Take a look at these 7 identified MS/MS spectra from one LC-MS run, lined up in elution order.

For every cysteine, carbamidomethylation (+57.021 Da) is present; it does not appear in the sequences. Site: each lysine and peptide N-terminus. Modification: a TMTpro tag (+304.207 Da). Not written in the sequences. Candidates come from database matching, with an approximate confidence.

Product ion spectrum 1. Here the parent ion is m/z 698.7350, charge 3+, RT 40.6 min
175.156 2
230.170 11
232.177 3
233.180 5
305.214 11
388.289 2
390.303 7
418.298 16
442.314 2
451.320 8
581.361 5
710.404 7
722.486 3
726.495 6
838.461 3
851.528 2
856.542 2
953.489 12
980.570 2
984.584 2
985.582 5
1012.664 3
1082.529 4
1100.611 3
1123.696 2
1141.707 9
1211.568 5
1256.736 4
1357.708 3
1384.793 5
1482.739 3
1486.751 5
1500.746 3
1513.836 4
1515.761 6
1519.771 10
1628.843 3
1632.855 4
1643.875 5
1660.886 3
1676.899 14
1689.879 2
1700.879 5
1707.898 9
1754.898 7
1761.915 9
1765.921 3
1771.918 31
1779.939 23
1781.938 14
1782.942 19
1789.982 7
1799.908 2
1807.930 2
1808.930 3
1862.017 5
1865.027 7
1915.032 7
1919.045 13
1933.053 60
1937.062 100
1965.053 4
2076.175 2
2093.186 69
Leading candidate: IYEQDEEKK (near certain)
Calculated monoisotopic mass: 2093.1826 Da; Precursor error: +0.3 ppm; Bond coverage: 8 of 8
Peak annotations:
mz,ion
451.320,y1
442.314,y2 2+
1012.664,y3
1141.707,y4
1256.736,y5
1384.793,y6
1513.836,y7
1676.899,y8
418.298,b1
581.361,b2
710.404,b3
838.461,b4
953.489,b5
1082.529,b6
1211.568,b7
1643.875,b8
1123.696,y4-H2O
390.303,a1
305.214,tag ion

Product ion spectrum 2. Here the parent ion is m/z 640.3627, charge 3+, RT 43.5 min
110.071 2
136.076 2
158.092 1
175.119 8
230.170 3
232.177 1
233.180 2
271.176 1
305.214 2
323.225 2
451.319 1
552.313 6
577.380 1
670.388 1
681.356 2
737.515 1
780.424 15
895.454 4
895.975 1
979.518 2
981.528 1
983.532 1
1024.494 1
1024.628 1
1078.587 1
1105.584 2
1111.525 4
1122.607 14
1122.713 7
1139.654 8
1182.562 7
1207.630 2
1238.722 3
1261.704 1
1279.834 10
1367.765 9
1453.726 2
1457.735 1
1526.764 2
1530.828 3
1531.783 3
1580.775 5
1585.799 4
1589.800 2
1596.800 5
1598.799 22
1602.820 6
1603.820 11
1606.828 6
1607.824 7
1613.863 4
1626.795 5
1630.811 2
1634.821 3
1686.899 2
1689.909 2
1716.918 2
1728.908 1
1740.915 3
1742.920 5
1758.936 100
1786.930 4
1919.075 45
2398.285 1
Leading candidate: KASEDVEYTLR (near certain)
Calculated monoisotopic mass: 1918.0657 Da; Precursor error: +0.3 ppm; Bond coverage: 9 of 10
Peak annotations:
mz,ion
175.119,y1
552.313,y4
681.356,y5
780.424,y6
895.454,y7
1024.494,y8
1111.525,y9
1182.562,y10
737.515,b1
1024.628,b4
1139.654,b5
1238.722,b6
1367.765,b7
1530.828,b8
158.092,y1-NH3
271.176,y2-NH3
1613.863,b9-H2O
1919.075,prec
136.076,Imm-Y
305.214,tag ion

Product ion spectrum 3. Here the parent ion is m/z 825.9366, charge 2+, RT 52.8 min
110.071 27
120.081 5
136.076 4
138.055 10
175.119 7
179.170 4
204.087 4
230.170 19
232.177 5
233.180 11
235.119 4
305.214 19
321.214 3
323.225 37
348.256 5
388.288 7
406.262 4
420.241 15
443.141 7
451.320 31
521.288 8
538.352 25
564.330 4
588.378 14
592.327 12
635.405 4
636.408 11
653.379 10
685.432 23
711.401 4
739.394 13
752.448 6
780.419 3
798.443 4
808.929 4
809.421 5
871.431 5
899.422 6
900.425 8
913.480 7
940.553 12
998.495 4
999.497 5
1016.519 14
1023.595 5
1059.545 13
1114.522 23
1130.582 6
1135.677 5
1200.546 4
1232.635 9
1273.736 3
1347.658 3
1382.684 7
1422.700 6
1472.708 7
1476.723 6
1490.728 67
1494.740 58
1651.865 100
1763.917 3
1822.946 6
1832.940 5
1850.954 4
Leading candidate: DTAFCVDSK (near certain)
Calculated monoisotopic mass: 1649.8580 Da; Precursor error: +0.4 ppm; Bond coverage: 8 of 8
Peak annotations:
mz,ion
451.320,y1
538.352,y2
653.379,y3
752.448,y4
1059.545,y6
1130.582,y7
420.241,b1
521.288,b2
592.327,b3
739.394,b4
899.422,b5
998.495,b6
1200.546,b8
564.330,a3
711.401,a4
871.431,a5
120.081,Imm-F
305.214,tag ion
999.497,b6 13C

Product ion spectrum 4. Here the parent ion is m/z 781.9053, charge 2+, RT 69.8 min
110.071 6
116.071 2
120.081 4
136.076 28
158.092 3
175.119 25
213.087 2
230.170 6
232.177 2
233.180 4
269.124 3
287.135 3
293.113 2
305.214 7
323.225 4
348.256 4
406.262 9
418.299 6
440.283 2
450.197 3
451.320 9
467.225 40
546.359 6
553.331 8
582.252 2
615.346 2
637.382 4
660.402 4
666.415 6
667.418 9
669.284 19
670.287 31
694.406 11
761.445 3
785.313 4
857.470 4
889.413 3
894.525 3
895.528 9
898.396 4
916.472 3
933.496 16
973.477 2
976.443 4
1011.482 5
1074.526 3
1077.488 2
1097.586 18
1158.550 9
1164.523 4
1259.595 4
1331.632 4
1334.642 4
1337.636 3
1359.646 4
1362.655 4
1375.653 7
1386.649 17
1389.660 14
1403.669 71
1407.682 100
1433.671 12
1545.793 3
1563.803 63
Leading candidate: TFLLDSDYER (near certain)
Calculated monoisotopic mass: 1561.7949 Da; Precursor error: +0.7 ppm; Bond coverage: 7 of 9
Peak annotations:
mz,ion
175.119,y1
467.225,y3
582.252,y4
669.284,y5
406.262,b1
553.331,b2
666.415,b3
894.525,b5
158.092,y1-NH3
287.135,y2-NH3
450.197,y3-NH3
120.081,Imm-F
136.076,Imm-Y
305.214,tag ion

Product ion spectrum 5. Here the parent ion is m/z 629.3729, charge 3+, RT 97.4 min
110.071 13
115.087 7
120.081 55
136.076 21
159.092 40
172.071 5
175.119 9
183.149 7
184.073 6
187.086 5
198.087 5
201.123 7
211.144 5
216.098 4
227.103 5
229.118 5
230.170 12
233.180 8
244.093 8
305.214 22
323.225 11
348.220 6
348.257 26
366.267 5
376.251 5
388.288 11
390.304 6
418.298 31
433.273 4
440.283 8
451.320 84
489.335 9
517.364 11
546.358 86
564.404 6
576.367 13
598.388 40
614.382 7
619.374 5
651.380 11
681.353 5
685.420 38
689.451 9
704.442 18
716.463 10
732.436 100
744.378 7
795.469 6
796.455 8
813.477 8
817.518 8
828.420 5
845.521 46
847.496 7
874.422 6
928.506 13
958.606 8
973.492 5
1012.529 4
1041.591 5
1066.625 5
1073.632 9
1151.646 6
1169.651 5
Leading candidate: LQWLLDQSFK (near certain)
Calculated monoisotopic mass: 1885.0959 Da; Precursor error: +0.5 ppm; Bond coverage: 9 of 9
Peak annotations:
mz,ion
451.320,y1
598.388,y2
685.420,y3
813.477,y4
928.506,y5
1041.591,y6
418.298,b1
546.358,b2
732.436,b3
845.521,b4
958.606,b5
1073.632,b6
795.469,y4-H2O
796.455,y4-NH3
390.304,a1
704.442,a3
198.087,QS-H2O internal
201.123,LD-CO internal
216.098,QS internal
229.118,LD internal
244.093,DQ internal
120.081,Imm-F
159.092,Imm-W
305.214,tag ion

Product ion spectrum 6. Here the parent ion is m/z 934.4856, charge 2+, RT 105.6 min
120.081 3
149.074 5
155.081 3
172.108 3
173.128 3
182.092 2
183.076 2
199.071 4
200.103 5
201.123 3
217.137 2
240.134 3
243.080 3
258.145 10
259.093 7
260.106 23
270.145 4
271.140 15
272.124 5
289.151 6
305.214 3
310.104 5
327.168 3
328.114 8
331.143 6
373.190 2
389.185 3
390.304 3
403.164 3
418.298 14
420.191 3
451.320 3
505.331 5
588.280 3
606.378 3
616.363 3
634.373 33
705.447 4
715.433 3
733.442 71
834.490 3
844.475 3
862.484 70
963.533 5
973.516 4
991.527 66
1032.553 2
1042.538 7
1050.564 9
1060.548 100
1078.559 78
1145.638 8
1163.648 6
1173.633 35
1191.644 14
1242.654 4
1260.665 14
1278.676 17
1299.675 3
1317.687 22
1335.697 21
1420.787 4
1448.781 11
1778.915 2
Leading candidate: LSEVEESISGLMQAA (near certain)
Calculated monoisotopic mass: 1866.9569 Da; Precursor error: -0.2 ppm; Bond coverage: 13 of 14
Peak annotations:
mz,ion
289.151,y3
420.191,y4
418.298,b1
505.331,b2
634.373,b3
733.442,b4
862.484,b5
991.527,b6
1078.559,b7
1191.644,b8
1278.676,b9
1335.697,b10
1448.781,b11
1778.915,b14
271.140,y3-H2O
272.124,y3-NH3
403.164,y4-NH3
616.363,b3-H2O
715.433,b4-H2O
844.475,b5-H2O
973.516,b6-H2O
1060.548,b7-H2O
1173.633,b8-H2O
1260.665,b9-H2O
1317.687,b10-H2O
390.304,a1
606.378,a3
705.447,a4
834.490,a5
963.533,a6
1050.564,a7
1163.648,a8
1420.787,a11
172.108,QA-CO internal
173.128,SI-CO internal
200.103,QA internal
201.123,SI internal
240.134,ISG-H2O internal
258.145,ISG internal
259.093,EE internal
260.106,MQ internal
331.143,MQA internal
373.190,LMQ internal
389.185,SGLM internal
305.214,tag ion

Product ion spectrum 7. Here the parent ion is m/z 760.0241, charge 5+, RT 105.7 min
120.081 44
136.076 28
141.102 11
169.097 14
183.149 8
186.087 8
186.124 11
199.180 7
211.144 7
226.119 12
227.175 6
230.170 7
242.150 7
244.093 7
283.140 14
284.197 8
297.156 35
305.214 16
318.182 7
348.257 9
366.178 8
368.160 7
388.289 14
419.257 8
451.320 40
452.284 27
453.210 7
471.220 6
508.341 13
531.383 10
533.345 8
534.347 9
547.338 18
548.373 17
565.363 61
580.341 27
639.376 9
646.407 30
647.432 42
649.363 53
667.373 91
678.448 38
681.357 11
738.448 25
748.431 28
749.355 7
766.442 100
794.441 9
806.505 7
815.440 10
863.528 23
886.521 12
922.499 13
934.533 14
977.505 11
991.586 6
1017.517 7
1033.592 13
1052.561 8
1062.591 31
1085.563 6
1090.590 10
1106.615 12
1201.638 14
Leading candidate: FQSVPAQPGQTSPLLQYFGILLDQGQLNK (very likely)
Calculated monoisotopic mass: 3795.0856 Da; Precursor error: -0.4 ppm; Bond coverage: 13 of 28
Peak annotations:
mz,ion
451.320,y1
565.363,y2
678.448,y3
806.505,y4
863.528,y5
991.586,y6
1106.615,y7
452.284,b1
580.341,b2
667.373,b3
766.442,b4
934.533,b6
1062.591,b7
649.363,b3-H2O
748.431,b4-H2O
639.376,a3
738.448,a4
141.102,PA-CO internal
169.097,PA internal
183.149,PL-CO internal
186.087,GQ internal
199.180,LL-CO internal
211.144,PL internal
226.119,QP internal
227.175,LL internal
242.150,LQ internal
244.093,DQ internal
283.140,QPG internal
284.197,GIL internal
297.156,PAQ internal
318.182,FGI internal
368.160,YFG internal
471.220,PGQTS internal
120.081,Imm-F
136.076,Imm-Y
305.214,tag ion

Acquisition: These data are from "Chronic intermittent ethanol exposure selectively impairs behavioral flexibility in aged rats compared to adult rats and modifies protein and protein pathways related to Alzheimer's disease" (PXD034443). Origin (species): Rattus norvegicus. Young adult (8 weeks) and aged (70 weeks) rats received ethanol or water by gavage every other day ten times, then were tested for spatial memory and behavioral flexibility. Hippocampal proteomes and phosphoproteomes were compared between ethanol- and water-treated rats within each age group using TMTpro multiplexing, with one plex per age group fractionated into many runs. Conditions of this sample: material: hippocampus; time: aged (70 weeks old at start); tmt mix: ethanol gavage and water gavage rats; fraction: 23. Protein cleavage by trypsin. The peptides were measured on Q Exactive HF.